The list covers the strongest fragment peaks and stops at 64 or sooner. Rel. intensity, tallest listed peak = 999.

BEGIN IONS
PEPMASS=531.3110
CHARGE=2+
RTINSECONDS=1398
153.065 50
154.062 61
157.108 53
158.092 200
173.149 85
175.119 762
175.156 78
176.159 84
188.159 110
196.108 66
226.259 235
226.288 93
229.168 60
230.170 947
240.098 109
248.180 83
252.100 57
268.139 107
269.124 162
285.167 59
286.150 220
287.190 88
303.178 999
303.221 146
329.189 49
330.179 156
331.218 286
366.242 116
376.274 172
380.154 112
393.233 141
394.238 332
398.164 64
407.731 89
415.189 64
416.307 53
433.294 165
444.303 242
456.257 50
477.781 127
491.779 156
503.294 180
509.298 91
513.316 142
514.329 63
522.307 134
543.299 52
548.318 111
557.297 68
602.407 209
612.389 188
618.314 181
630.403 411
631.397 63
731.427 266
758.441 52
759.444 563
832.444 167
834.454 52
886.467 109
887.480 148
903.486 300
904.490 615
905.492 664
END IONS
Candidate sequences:
* (+229.16)-TLSVEQR - 0.95
Mods: a TMT 6/10/11-plex tag on the N-terminus
Formula: C42[13C]4H81N12[15N]O15
Mass error: -0.5 ppm
Matched intensity: 47%
Bond coverage: 5 of 6
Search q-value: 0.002
Source protein: E3 ubiquitin-protein ligase RNF123 (RNF123, Q5XPI4)
Location: 709-715
Observed mass: 1060.607 Da
What each peak is:
y_1-H2O: 157.108
y_1-NH3: 158.092
y_1: 175.119
whole tag: 230.170
y_2-H2O: 285.167
y_2-NH3: 286.150
y_2: 303.178
a_1: 303.221
b_1: 331.218
y_3-NH3: 415.189
a_2: 416.307
b_2: 444.303
precursor-H2O²⁺: 522.307
a_4: 602.407
b_4-H2O: 612.389
y_5: 618.314
b_4: 630.403
b_5: 759.444

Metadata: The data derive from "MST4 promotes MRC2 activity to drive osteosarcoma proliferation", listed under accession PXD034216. Sample origin: Homo sapiens. The study examines how the kinase MST4 drives osteosarcoma cell proliferation. SaOS-2 osteosarcoma cells overexpressing MST4 were compared with empty-vector control cells (three dish replicates each) by TMT-labelled quantitative proteomics, with follow-up PRM validation and siRNA knockdown of candidate proteins. Experimental condition: strain: SaOS-2; material: osteosarcoma cells; tmt mix: MST4 overexpression and empty vector control, three replicates each. Digestion: trypsin. These are HCD spectra acquired on Orbitrap Fusion.